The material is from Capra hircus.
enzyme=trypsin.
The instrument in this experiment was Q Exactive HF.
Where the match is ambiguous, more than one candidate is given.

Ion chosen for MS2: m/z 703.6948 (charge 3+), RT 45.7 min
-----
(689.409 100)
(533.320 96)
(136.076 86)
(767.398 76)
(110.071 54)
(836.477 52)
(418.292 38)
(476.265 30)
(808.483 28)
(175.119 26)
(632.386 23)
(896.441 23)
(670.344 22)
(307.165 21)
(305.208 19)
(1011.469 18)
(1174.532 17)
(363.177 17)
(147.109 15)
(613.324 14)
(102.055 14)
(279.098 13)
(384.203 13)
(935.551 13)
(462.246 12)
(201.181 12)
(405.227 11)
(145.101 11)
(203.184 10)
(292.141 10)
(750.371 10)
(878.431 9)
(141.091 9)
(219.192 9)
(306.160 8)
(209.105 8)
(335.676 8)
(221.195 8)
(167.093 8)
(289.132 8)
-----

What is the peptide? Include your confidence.
(+304.21)-IDVGFVYDEPGHAVMR
Confidence in the match: 99%
Lower-ranked matches: none close

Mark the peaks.
- y(1) +R, 175.119
- y(2) +M, 306.160
- y(3) +V, 405.227
- y(4) +A, 476.265
- y(5) +H, 613.324
- y(5)^2+, 307.165
- y(6) +G, 670.344
- y(6)^2+, 335.676
- y(7) +P, 767.398
- y(7)^2+, 384.203
- y(8) +E, 896.441
- y(9) +D, 1011.469
- y(10) +Y, 1174.532
- b(1) +(+304.21)-I, 418.292
- b(2) +D, 533.320
- b(3) +V, 632.386
- b(4) +G, 689.409
- b(5) +F, 836.477
- b(6) +V, 935.551
- y(2)-NH3, 289.132
- y(7)-NH3, 750.371
- y(8)-H2O, 878.431
- a(5), 808.483
- int. HA, 209.105
- int. YD, 279.098
- int. PGH, 292.141
- int. PGHA, 363.177
- int. PGHAV, 462.246
- E immonium, 102.055
- H immonium, 110.071
- Y immonium, 136.076

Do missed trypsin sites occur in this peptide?
None were missed.

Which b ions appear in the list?
b1, b2, b3, b4, b5 and b6.